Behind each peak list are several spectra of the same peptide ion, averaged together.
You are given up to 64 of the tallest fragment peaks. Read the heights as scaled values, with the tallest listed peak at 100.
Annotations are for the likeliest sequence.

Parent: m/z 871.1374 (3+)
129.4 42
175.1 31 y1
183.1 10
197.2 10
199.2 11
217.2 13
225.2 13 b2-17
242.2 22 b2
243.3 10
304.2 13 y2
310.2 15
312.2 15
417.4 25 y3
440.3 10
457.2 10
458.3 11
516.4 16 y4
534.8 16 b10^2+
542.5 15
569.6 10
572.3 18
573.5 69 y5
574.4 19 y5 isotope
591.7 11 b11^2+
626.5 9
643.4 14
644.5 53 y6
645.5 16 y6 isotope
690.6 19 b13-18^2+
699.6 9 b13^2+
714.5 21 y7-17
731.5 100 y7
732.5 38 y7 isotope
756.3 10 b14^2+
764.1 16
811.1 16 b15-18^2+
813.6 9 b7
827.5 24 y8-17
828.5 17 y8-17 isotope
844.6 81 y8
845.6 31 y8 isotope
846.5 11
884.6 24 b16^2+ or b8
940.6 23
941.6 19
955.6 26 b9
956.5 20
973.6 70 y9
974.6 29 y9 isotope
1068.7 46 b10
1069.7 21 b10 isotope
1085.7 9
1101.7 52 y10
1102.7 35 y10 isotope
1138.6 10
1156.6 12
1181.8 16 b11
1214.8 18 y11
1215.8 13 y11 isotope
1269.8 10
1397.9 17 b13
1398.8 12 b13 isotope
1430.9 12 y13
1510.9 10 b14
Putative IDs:
1. KLPPDFDAALLSELQELSAGVLER (99%)
Elemental formula: C117H191N29O38
Monoisotopic mass: 2610.3905 Da
Backbone bonds with an ion: 16 of 23
Stretches of unproven order: K1-L2, P3-D7, S12-E13

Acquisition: Taxonomy: Zea mays. Dissociation method: HCD. Fragments were measured at unit resolution, so match them within 0.5 m/z.